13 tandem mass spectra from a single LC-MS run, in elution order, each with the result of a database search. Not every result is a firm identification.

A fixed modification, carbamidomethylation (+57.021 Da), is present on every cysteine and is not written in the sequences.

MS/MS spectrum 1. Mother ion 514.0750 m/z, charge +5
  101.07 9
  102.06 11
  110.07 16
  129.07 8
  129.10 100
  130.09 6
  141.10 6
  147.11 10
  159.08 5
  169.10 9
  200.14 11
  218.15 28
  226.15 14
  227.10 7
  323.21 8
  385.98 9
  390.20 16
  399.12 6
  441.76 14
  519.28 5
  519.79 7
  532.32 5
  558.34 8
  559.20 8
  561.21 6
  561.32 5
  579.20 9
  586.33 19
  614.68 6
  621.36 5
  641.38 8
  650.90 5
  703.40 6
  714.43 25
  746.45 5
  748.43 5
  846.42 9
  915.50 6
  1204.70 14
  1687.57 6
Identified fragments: no ion series assigned
Putative peptide: none found

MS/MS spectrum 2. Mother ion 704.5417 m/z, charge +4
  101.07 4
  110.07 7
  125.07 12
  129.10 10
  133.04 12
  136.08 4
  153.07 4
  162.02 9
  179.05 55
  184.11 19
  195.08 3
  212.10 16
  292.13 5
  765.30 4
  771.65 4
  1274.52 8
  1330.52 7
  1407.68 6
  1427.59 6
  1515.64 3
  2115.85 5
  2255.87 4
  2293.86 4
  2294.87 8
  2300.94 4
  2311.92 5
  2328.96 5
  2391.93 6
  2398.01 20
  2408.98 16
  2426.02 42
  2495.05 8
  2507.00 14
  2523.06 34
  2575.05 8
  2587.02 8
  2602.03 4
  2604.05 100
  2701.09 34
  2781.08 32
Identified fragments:
179.05: y1+
292.13: y2+
1274.52: y10+
2293.86: y18+
765.30: y18+++
2507.00: y20+
2604.05: y21+
2701.09: y22+
212.10: b2+
2115.85: y17-H2O+
2587.02: y21-NH3+
195.08: b2-NH3+
184.11: a2+
101.07: imm Q
133.04: imm C(cam)
136.08: imm Y
2294.87: y18+ M+1
Putative peptide: NPPNVCQRDGQCDGKYKCCEGIC [highly likely]

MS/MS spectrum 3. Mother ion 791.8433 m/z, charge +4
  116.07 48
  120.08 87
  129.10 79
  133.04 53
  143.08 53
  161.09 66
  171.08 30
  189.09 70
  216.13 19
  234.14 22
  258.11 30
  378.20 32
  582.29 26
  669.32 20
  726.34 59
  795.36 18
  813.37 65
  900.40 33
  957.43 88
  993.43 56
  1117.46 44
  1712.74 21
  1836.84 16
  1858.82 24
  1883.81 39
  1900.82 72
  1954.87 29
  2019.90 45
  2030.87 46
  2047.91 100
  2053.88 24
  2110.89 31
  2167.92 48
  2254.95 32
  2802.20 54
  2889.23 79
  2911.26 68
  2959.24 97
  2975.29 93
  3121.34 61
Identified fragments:
2889.23: y22+
120.08: imm F
Putative peptide: QFHDHQQQQQQFHDHQQQQHQFHD [about even]

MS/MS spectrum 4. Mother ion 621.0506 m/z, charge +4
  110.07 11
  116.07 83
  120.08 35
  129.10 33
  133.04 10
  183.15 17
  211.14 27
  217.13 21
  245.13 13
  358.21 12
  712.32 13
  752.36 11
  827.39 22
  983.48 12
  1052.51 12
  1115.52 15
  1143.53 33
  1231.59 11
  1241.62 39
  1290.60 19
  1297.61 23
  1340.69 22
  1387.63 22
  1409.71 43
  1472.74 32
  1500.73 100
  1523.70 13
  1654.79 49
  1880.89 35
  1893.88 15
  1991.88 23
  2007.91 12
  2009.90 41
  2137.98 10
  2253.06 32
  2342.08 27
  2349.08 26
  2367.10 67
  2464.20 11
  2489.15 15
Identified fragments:
116.07: y1+
827.39: y7+
211.14: b2+
358.21: b3+
1340.69: b12+
1500.73: b13+
1654.79: b15+
1880.89: b17+
712.32: y6-H2O+
2009.90: y18-NH3+
2253.06: y20-H2O+
2349.08: b21-NH3+
183.15: a2+
1472.74: a13+
217.13: PF-CO internal
245.13: PF internal
120.08: imm F
133.04: imm C(cam)
Putative peptide: LPFPGKEQRSAECPGPEKENNP [highly likely]

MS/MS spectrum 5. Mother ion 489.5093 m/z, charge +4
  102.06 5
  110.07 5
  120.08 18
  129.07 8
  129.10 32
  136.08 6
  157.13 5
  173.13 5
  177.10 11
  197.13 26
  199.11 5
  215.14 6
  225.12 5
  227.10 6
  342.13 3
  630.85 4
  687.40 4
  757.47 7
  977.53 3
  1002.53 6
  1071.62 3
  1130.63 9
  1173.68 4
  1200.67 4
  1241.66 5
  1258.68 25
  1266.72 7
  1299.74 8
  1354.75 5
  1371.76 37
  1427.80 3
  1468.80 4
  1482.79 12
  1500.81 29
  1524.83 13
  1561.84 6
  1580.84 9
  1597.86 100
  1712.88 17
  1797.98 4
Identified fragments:
1002.53: y8+
1130.63: y9+
1258.68: y10+
1371.76: y11+
1500.81: y12+
1597.86: y13+
1712.88: y14+
129.07: y1-H2O+
1241.66: y10-NH3+
1354.75: y11-NH3+
1482.79: y12-H2O+
1580.84: y13-NH3+
225.12: b2-H2O+
102.06: a1+
215.14: a2+
199.11: PE-CO internal
227.10: PE internal
342.13: DPE internal
Putative peptide: EIDPEIQKIRTAEREQ [highly likely]

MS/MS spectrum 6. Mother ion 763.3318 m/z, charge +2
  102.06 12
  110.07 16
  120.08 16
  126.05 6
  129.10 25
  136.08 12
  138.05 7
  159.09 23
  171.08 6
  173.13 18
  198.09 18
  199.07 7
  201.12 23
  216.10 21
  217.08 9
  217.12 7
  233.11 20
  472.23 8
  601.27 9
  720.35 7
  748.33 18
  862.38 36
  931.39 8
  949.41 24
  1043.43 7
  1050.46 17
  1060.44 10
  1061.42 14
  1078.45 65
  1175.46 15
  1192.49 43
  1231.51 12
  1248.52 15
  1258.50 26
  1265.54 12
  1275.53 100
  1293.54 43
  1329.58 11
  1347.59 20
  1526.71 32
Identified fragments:
233.11: y2+
472.23: b3+
601.27: b4+
748.33: b5+
862.38: b6+
949.41: b7+
1078.45: b8+
1192.49: b9+
1293.54: b10+
931.39: b7-H2O+
1060.44: b8-H2O+
1061.42: b8-NH3+
1175.46: b9-NH3+
1275.53: b10-H2O+
1050.46: a8+
1265.54: a10+
173.13: TV-CO internal
198.09: NT-H2O internal
199.07: SE-H2O internal
201.12: TV internal
216.10: NT internal
217.08: SE internal
102.06: imm E
120.08: imm F
159.09: imm W
Putative peptide: WEREFNSENTVD [almost certain]

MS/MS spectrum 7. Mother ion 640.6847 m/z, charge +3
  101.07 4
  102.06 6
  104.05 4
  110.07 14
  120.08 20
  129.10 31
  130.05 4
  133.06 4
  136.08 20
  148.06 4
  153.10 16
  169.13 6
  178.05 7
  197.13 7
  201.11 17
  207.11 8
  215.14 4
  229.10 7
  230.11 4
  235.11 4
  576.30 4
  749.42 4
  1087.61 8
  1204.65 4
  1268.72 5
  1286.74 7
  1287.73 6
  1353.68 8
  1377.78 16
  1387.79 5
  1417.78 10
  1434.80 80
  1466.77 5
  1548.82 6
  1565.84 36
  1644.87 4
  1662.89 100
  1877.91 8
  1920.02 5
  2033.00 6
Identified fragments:
148.06: y1+
576.30: y5+
1377.78: y12+
1434.80: y13+
1565.84: y14+
1662.89: y15+
130.05: y1-H2O+
1417.78: y13-NH3+
1548.82: y14-NH3+
1920.02: prec+
201.11: PM-CO internal
229.10: PM internal
230.11: TQ internal
102.06: imm E
104.05: imm M
Putative peptide: SGIPMGPPRLPLQKATQE [highly likely]

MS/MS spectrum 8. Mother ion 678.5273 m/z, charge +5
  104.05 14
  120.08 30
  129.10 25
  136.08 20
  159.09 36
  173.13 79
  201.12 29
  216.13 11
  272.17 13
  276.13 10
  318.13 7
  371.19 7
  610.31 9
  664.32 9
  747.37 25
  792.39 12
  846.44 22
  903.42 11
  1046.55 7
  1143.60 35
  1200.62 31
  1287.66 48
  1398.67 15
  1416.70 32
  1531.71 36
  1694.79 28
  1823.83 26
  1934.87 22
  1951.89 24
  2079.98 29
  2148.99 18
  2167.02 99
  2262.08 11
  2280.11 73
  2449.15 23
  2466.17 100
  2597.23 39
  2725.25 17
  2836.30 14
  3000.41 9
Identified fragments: no ion series assigned
Putative peptide: none found

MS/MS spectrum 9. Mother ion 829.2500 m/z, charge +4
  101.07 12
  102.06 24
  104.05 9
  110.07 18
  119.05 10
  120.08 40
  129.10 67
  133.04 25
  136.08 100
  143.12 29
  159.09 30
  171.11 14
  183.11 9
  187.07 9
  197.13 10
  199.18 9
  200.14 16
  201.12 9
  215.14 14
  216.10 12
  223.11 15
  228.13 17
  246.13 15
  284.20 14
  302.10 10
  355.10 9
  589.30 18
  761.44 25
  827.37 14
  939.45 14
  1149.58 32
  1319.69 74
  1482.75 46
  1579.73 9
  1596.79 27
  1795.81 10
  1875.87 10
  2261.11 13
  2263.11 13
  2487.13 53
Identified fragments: no ion series assigned
Putative peptide: unidentified

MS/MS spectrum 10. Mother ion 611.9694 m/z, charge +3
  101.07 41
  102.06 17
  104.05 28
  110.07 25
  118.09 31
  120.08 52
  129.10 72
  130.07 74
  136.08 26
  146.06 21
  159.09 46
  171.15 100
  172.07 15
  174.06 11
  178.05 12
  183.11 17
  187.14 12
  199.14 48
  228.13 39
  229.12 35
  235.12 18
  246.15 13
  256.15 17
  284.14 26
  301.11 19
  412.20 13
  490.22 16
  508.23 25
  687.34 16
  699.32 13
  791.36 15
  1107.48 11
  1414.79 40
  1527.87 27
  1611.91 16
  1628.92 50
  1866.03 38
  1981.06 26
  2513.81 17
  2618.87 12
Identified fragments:
118.09: y1+
246.15: y2+
199.14: b2+
699.32: b7+
228.13: y2-H2O+
229.12: y2-NH3+
171.15: a2+
301.11: NGE internal
412.20: PWQ internal
508.23: PHSW internal
791.36: PHSWPW internal
101.07: imm Q
102.06: imm E
110.07: imm H
159.09: imm W
Putative peptide: VVNGEEAVPHSWPWQV [highly likely]

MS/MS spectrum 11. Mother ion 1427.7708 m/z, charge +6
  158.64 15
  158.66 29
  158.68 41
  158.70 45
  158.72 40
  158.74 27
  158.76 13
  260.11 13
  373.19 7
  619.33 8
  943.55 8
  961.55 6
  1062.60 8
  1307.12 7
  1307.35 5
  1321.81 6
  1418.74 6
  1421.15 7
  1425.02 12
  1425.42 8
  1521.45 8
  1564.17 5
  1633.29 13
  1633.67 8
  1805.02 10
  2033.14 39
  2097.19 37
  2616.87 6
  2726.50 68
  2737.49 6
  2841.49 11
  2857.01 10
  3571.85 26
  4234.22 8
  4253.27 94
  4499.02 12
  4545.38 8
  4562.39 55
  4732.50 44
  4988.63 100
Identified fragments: no ion series assigned
Putative peptide: no reliable match

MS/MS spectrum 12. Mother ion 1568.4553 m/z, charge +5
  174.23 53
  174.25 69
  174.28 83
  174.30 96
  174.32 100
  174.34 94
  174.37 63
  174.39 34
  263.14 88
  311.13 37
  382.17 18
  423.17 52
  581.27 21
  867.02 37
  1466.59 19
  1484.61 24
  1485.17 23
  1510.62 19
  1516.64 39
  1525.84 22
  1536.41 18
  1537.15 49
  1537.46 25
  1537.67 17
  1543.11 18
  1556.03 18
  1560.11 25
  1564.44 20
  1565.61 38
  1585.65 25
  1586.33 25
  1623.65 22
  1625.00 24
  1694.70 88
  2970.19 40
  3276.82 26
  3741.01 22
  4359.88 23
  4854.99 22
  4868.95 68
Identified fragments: no ion series assigned
Putative peptide: unknown

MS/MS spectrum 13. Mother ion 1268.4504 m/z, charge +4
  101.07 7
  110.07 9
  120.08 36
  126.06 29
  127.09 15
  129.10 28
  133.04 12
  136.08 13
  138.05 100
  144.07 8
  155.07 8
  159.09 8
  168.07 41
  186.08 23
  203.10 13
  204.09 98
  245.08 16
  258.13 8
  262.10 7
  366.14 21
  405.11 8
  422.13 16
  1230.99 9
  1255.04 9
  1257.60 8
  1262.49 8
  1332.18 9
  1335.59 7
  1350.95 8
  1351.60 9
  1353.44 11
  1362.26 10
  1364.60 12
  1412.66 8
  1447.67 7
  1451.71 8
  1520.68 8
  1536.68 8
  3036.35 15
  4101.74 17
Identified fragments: no ion series assigned
Putative peptide: not identified

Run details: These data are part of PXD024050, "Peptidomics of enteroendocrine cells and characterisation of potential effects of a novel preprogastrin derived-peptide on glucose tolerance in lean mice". Sample organism: Mus musculus. Measurement was carried out with no protease digestion. Acquisition instrument: Q Exactive.